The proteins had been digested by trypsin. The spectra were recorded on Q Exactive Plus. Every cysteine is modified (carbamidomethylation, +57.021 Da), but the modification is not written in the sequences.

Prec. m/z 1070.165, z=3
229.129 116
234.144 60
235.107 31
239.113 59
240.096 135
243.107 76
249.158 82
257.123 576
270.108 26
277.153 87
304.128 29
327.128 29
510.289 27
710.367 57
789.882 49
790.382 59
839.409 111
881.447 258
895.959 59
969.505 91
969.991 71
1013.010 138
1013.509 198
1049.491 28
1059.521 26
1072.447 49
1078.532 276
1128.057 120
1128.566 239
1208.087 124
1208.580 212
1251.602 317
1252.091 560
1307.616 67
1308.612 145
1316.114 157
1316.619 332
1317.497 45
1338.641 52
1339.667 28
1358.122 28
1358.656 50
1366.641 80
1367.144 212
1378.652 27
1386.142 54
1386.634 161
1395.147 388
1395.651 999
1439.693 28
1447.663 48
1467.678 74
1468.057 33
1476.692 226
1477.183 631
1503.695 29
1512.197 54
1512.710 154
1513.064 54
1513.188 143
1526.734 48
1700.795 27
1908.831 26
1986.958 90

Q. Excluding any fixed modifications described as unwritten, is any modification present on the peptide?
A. No.

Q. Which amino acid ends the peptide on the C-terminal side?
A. It is arginine (R).

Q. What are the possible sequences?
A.
1) NAAYGTESCVMSFIVNRPSNEPGFYLER: 99%

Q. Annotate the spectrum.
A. 1395.65 -> y_24++ iso1; 1477.18 -> y_25++ iso1; 257.12 -> b_3; 1395.15 -> y_24++; 1316.62 -> y_22++ iso1; 1251.60 -> y_21++; 1078.53 -> y_18++; 881.45 -> y_7; 1128.57 -> y_19++ iso1; 1476.69 -> y_25++; 1367.14 -> y_23++ iso1; 1208.58 -> y_20++ iso1; 1013.51 -> y_17++ iso1; 1386.63 -> y_24-NH3++; 1316.11 -> y_22++; 1512.71 -> y_26++ iso1; 1308.61 -> y_11; 1013.01 -> y_17++; 240.10 -> b_3-NH3; 1208.09 -> y_20++; 1128.06 -> y_19++; 229.13 -> a_3; 839.41 -> y_14++; 969.51 -> y_16++; 277.15 -> YL internal; 249.16 -> YL-CO internal; 1366.64 -> y_23++; 1467.68 -> y_25-H2O++; 1307.62 -> y_22-NH3++; 239.11 -> b_3-H2O; 790.38 -> y_13++ iso1; 895.96 -> y_15++; 1386.14 -> y_24-H2O++; 1512.20 -> y_26++; 789.88 -> y_13++; 235.11 -> AY internal; 1503.70 -> y_26-NH3++; 1358.12 -> y_23-NH3++

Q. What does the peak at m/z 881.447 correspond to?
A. m/z: 881.447 | Ion: y_7 | Description: the last 7 residues (PGFYLER), charge 1+

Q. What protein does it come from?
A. Multifunctional fusion protein (rbcS, Q9TK51), residues 86 to 113.

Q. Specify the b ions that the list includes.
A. b3.